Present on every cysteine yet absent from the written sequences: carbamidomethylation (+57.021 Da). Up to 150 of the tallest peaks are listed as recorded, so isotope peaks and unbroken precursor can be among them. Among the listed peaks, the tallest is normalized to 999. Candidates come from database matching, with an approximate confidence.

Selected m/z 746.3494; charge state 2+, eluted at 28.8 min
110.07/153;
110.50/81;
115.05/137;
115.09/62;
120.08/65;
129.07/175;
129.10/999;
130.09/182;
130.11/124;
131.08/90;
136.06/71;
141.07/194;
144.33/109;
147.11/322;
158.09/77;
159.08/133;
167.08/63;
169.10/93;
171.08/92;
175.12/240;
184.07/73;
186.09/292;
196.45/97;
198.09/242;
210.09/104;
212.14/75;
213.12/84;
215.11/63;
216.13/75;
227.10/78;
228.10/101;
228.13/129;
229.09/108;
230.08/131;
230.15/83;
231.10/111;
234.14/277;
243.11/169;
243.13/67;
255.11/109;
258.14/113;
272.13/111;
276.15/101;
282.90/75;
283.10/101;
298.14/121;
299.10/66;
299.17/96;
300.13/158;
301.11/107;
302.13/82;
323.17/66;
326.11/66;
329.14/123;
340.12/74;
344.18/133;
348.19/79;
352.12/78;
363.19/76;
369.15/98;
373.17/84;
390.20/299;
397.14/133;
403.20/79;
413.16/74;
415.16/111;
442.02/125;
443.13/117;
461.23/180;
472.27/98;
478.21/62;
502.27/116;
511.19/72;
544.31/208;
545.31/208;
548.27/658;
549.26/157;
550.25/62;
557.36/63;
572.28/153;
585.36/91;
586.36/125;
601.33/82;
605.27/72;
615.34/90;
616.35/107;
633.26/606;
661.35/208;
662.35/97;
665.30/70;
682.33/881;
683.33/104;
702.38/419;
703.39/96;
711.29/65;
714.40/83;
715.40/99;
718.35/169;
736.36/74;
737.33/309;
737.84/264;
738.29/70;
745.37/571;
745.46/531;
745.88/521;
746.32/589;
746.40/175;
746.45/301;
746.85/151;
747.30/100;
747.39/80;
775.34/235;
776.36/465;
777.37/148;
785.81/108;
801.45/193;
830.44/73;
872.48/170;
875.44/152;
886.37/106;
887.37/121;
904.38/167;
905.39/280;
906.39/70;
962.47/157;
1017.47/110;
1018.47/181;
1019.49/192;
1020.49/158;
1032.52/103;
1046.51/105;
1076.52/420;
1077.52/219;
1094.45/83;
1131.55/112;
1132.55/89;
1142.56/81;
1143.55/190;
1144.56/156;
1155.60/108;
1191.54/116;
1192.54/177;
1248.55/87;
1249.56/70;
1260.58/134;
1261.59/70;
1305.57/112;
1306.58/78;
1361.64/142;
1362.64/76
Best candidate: QGNCCAVTVVNNR
Est. probability: 90%
Alternatives: none close
Elemental formula: C57H98N22O21S2; Backbone bonds with an ion: 10 of 12; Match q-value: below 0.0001; Protein match: Eukaryotic translation initiation factor 2D (EIF2D, A0A671XK71); Position in protein: 129-141; Organism: Sparus aurata; Precursor neutral mass: 1490.684 Da
Ion assignments: 702.38 is y6, 737.33 is parent-H2O^2+, 186.09 is b2, 737.84 is parent-H2O^2+ isotope, 175.12 is y1, 801.45 is y7, 1192.54 is y10, 872.48 is y8, 300.13 is b3, 443.13 is b4-NH3, 502.27 is y4, 272.13 is a3, 1032.52 is y9, 283.10 is b3-NH3, 703.39 is y6 isotope, 601.33 is y5, 403.20 is y3, 158.09 is a2
Probably co-isolated: KTELIEPEADESK, charge 2, m/z 744.87; its peaks: 147.11 is y1, 230.15 is b2, 234.14 is y2, 363.19 is y3, 472.27 is b4, 478.21 is y4, 585.36 is b5, 714.40 is b6, 775.34 is y7, 904.38 is y8, 1017.47 is y9

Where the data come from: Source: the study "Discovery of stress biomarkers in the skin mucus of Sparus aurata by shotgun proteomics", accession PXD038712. Sample origin: Sparus aurata. The sample: material: skin mucus; treatment: hypoxia. The proteins had been digested by trypsin. Tandem mass spectra were obtained on Q Exactive.